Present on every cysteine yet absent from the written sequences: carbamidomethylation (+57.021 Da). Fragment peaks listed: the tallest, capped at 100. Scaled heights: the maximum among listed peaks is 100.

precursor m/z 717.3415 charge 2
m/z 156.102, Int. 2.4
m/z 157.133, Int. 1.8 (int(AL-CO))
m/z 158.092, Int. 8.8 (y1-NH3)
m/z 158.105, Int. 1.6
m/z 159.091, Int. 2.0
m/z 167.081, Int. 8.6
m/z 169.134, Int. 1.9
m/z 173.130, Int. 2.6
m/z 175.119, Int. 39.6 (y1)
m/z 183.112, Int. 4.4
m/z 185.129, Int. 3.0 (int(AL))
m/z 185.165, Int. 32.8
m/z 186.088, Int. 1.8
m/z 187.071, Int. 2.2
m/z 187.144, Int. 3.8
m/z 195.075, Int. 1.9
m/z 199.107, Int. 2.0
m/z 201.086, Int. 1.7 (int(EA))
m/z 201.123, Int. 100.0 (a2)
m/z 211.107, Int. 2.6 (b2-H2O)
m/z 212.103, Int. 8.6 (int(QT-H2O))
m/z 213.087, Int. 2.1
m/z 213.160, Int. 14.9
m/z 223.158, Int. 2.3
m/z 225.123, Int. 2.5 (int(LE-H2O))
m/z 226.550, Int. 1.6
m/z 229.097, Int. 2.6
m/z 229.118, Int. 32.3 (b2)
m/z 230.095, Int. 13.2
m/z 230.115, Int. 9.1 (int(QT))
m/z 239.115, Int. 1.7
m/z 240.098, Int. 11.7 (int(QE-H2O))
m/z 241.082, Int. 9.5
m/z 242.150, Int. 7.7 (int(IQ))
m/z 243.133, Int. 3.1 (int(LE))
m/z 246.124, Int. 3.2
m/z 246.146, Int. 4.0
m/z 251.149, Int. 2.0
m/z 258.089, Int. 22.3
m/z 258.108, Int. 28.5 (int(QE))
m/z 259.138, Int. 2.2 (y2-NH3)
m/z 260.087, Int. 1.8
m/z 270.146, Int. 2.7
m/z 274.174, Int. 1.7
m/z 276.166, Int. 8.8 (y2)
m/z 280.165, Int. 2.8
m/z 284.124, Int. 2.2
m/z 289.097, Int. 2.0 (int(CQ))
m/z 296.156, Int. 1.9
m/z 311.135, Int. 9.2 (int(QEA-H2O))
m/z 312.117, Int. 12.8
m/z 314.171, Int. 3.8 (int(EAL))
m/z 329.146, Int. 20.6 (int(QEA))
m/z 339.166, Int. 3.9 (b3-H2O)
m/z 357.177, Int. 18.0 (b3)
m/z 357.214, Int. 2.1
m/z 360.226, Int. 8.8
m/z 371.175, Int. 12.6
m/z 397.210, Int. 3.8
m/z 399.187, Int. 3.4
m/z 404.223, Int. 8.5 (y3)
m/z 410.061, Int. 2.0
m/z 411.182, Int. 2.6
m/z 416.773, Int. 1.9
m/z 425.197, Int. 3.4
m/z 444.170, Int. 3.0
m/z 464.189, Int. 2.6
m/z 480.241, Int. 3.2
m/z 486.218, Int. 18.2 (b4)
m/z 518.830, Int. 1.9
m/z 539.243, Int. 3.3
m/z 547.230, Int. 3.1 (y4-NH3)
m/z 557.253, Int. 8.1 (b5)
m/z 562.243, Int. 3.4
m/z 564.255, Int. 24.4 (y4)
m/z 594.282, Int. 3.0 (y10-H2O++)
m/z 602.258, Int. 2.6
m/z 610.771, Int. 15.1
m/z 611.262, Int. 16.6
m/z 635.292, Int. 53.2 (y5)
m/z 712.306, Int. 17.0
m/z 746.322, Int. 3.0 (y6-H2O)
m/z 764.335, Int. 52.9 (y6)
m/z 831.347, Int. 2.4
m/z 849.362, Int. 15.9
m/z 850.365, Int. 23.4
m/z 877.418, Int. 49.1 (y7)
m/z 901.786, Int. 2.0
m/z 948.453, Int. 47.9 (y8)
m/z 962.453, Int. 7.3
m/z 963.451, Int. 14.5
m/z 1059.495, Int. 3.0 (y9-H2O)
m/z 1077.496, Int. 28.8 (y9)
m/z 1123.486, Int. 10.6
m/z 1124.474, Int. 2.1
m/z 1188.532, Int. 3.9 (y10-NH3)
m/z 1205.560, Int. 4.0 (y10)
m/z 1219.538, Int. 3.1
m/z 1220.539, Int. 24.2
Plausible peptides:
#1 DIQEALEACQTR | 0.99
PTMs: only the fixed ones
Precursor error: +4.7 ppm
Share of listed intensity explained: 62%
Cleavages seen: 10 of 11
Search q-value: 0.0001
From protein: Transmembrane and coiled-coil domains protein 1 (Tmcc1, Q69ZZ6)
Protein positions: 543-554
Stretches of unproven order: D1-I2
Further peaks fit a co-eluting peptide: VLPCLHTFCER (2+), giving b2 213.160, y3 464.189, y4 611.262, y5 712.306, y6 849.362, y7 962.453, y9 1219.538

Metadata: The sample was obtained from Mus musculus. Protein digestion was performed with trypsin. The spectra come from Q Exactive, and fragmentation was by HCD.